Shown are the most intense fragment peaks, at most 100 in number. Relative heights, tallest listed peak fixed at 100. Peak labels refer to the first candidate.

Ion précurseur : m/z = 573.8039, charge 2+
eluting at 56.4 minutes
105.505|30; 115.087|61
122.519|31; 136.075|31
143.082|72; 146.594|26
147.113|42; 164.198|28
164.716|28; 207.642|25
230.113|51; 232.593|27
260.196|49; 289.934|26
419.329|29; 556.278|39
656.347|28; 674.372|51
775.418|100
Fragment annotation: 147.113 = y1, 260.196 = y2, 674.372 = y6, 775.418 = y7, 143.082 = b2, 115.087 = a2, 230.113 = internal TQ
Best candidate: AATQTGEEVLK - 0.99
Calculated monoisotopic mass: 1145.5928 Da; Precursor error: +0.4 ppm; Share of listed intensity explained: 55%; Protein: Rhodanese domain-containing protein (LOC112291927, A0A2K1JJ62); Location: 375-385; Organism: Physcomitrium patens

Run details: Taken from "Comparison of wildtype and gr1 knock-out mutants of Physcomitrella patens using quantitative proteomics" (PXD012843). Sample source (organism): Physcomitrium patens. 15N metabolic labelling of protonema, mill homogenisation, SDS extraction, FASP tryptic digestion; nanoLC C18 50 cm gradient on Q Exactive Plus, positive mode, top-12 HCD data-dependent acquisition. Conditions of this sample: material: protonema; treatment: low light; mixed genotypes: wild type background (plastid roGFP2 sensor line) and gr1 knockout. The protein sample was treated with trypsin for digestion. Fragment ions were generated by HCD.